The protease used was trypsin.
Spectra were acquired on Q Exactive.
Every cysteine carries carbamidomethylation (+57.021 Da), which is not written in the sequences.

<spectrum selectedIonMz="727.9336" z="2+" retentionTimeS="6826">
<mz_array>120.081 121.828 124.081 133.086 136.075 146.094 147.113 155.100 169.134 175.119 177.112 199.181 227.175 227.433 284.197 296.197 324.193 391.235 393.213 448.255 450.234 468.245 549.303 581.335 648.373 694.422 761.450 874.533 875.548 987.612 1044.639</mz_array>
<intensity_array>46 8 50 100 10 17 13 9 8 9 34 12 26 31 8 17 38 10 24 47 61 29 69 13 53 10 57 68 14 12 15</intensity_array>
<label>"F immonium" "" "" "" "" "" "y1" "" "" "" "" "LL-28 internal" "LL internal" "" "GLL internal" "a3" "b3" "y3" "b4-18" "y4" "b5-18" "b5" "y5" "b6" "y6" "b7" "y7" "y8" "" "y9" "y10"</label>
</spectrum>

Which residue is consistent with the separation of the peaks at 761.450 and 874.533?
A gap of 113.083 fits leucine or isoleucine (L/I), residue mass 113.084.

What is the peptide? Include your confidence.
[Gln->pyro-Glu]-QLVSGLLLVTGPFK
Match probability: 99%
Other candidates: none